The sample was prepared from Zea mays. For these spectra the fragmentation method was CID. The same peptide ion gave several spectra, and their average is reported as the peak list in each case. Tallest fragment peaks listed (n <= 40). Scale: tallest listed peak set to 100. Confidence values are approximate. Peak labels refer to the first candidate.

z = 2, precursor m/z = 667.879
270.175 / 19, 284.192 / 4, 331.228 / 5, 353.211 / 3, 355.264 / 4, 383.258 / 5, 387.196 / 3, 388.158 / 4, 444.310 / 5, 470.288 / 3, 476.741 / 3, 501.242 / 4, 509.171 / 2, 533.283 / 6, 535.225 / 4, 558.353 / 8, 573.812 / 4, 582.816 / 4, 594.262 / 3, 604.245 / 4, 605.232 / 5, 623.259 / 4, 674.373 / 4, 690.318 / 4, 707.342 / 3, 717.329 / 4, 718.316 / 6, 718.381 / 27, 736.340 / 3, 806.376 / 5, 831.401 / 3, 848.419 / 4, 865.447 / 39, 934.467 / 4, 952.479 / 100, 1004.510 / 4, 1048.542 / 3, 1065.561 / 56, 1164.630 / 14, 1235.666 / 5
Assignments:
m/z 331.23: y3 +LAK
m/z 444.31: y4 +L
m/z 558.35: y5 +N
m/z 718.38: y6 +C[+57.0215]
m/z 865.45: y7 +F
m/z 952.48: y8 +S
m/z 476.74: y8^2
m/z 1065.56: y9 +L
m/z 533.28: y9^2
m/z 1164.63: y10 +V
m/z 582.82: y10^2
m/z 1235.67: y11 +A
m/z 270.18: b3 +VAV
m/z 383.26: b4 +L
m/z 470.29: b5 +S
m/z 1004.51: b9
m/z 848.42: y7-17
m/z 934.47: y8-18
m/z 1048.54: y9-17
m/z 573.81: y10-18^2
m/z 355.26: a4
m/z 284.19: int. AVL
m/z 388.16: int. C[+57.0215]NL
m/z 501.24: int. C[+57.0215]NLL
m/z 509.17: int. SFC[+57.0215]N
m/z 535.23: int. FC[+57.0215]NL
Candidate sequences: {"VAVLSFC[+57.0215]NLLAK": 0.99}
Formula: C61H103N15O16S | Calculated mass: 1333.7428 Da | Residues the ladder does not order: L10-K12